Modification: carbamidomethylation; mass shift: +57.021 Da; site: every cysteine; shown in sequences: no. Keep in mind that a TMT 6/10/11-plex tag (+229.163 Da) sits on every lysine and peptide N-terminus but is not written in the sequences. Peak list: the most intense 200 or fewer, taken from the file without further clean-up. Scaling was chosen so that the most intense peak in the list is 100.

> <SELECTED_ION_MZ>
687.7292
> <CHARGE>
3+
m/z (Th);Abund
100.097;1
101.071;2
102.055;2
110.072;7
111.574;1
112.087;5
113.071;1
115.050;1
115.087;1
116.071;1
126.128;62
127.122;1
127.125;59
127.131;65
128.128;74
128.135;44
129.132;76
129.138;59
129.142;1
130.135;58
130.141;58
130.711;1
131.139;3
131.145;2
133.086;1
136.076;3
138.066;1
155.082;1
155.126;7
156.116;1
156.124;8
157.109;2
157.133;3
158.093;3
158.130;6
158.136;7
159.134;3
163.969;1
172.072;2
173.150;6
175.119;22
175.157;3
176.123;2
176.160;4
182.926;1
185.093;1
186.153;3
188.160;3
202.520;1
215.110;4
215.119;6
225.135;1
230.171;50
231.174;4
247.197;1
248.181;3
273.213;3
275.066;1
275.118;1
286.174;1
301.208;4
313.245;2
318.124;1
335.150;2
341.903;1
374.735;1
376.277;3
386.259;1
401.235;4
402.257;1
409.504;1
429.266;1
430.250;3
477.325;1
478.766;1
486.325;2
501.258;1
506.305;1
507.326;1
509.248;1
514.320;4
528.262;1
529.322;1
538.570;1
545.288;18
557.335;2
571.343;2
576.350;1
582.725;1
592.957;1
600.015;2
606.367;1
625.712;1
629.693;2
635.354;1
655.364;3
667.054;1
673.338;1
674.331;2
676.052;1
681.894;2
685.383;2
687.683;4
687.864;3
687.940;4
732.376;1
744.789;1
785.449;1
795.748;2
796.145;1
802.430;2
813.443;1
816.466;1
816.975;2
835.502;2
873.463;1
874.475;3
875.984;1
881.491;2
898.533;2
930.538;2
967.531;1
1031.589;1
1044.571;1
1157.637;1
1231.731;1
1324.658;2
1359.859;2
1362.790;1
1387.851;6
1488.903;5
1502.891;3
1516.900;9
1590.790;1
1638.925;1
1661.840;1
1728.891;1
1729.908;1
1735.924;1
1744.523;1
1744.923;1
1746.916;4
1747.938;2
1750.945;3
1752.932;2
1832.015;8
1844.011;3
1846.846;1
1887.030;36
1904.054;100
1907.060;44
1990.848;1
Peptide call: AEENKKEPLCR 99%
Elemental formula: C80[13C]12H156N21[15N]3O26S | Monoisotopic mass: 2060.1657 Da | Mass error: +0.0 ppm | Share of listed intensity explained: 64% | Bond coverage: 9 of 10 | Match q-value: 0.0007 | Protein match: Ubiquitin domain-containing protein UBFD1 (UBFD1, O14562) | Position in protein: 176-186 | Species: Homo sapiens | Neutral mass: 2060.166 Da | Residues the ladder does not order: P8-L9
What each peak is: 102.055 -> imm E | 112.087 -> imm R-NH3 | 126.128 -> tag reporter | 127.122 -> tag reporter | 127.125 -> tag reporter | 127.131 -> tag reporter | 128.128 -> tag reporter | 128.135 -> tag reporter | 129.132 -> tag reporter | 129.138 -> tag reporter | 129.142 -> tag reporter | 130.135 -> tag reporter | 130.141 -> tag reporter | 131.139 -> tag reporter | 131.145 -> tag reporter | 157.109 -> y1-H2O | 158.093 -> y1-NH3 | 175.119 -> y1 | 176.123 -> y1 13C | 230.171 -> whole tag | 231.174 -> whole tag 13C | 273.213 -> a1 | 301.208 -> b1 | 318.124 -> y2-NH3 | 335.150 -> y2 | 402.257 -> a2 | 430.250 -> b2 | 528.262 -> y4-NH3 | 545.288 -> y4 | 673.338 -> b4 | 674.331 -> y5 | 816.466 -> y9²⁺ | 1031.589 -> y6 | 1359.859 -> a6 | 1387.851 -> b6 | 1488.903 -> a7 | 1502.891 -> y8 | 1516.900 -> b7

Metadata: The specimen is from Homo sapiens. Conditions of this sample: strain: iPSC line with NKX2-1 GFP and SFTPC tdTomato reporters; material: iPSC-derived alveolar epithelial type 2 cells; genotype: doxycycline-inducible KRAS G12D in AAVS1; extract: whole proteome; tmt mix: doxycycline vs vehicle. The sample was digested using trypsin. MS instrument: Q Exactive HF-X. Peaks come from MaxQuant's processed lists, in which most multiply charged fragments are given as 1+.